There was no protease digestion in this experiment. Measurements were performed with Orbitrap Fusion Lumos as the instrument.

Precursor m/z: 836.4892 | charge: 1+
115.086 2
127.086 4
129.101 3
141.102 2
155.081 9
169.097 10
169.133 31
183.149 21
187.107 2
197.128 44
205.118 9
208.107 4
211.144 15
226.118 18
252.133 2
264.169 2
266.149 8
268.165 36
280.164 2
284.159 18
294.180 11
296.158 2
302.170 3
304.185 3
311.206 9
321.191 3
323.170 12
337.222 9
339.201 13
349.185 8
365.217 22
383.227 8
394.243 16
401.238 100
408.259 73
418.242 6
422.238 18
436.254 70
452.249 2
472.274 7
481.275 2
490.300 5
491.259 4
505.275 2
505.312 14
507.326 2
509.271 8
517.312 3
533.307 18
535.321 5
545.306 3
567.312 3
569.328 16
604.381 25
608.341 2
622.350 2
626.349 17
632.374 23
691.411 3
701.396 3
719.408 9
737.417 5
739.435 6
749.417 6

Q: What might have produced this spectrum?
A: PLGPAPVSV
Confidence in the match: firm, 99%

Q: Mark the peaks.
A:
127.086,GP-CO internal
141.102,PA-CO internal
155.081,GP internal
169.097,PA internal
169.133,PV-CO internal
183.149,a2
187.107,y2-H2O
197.128,PV internal
205.118,y2
211.144,b2
226.118,GPA internal
266.149,PAP internal
268.165,b3
284.159,PVS internal
304.185,y3
323.170,GPAP internal
337.222,a4
339.201,LGPA internal
365.217,b4
383.227,y4-H2O
401.238,y4
408.259,a5
418.242,b5-H2O
436.254,b5
452.249,PAPVS internal
472.274,y5
505.312,a6
533.307,b6
569.328,y6
604.381,a7
608.341,y7-H2O
626.349,y7
632.374,b7
691.411,a8
701.396,b8-H2O
719.408,b8
739.435,y8

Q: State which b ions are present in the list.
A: b2, b3, b4, b5, b6, b7 and b8.

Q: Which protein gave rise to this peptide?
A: SCAN domain-containing protein 1 (SCAND1, P57086, Homo sapiens), residues 75 to 83.

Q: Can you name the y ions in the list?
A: y2, y3, y4, y5, y6, y7 and y8.

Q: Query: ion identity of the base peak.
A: m/z 401.238 represents y4, namely the last 4 residues (PVSV), charge 1+.